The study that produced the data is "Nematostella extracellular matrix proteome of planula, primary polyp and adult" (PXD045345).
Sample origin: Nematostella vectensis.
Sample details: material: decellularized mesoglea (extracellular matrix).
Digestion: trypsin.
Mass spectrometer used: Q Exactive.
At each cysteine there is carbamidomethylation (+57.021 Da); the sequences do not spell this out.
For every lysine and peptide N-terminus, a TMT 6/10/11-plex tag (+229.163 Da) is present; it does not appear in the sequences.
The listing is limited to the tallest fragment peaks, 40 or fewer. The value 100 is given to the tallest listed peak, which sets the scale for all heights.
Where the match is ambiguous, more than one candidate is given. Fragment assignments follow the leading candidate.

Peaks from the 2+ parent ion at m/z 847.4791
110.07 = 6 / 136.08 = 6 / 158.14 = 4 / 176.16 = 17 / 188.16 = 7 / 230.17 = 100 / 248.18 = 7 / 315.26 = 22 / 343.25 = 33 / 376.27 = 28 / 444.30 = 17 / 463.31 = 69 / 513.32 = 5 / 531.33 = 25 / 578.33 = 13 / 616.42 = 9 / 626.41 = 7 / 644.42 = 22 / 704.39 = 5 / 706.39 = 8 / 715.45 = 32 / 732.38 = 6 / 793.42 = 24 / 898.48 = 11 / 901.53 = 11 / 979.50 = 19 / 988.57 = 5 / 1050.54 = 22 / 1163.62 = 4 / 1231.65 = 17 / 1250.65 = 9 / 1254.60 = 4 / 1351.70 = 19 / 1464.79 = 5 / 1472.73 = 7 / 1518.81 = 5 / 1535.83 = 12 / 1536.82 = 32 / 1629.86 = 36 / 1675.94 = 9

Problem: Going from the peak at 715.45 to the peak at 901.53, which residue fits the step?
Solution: Gap of 186.08 observed, consistent with residue mass 186.08 for tryptophan (W).

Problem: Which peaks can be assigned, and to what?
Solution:
y1	376.27
y2	463.31
y3	578.33
y4	706.39
y5	793.42
y6	979.50
y7	1050.54
y8	1163.62
y9	1250.65
y10	1351.70
b1	343.25
b2	444.30
b3	531.33
b4	644.42
b5	715.45
b6	901.53
b7	988.57
b9	1231.65
b3-H2O	513.32
b4-H2O	626.41
a1	315.26
a4	616.42
cleaved tag	230.17

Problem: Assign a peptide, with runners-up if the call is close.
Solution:
#1 ITSIAWSQDSK (near certain, 99%)

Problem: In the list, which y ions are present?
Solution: y1, y2, y3, y4, y5, y6, y7, y8, y9 and y10.

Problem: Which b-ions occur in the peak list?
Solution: b1, b2, b3, b4, b5, b6, b7 and b9.

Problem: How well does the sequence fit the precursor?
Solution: We calculate m/z 847.4799, so the error is -0.9 ppm.

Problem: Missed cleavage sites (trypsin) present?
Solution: No.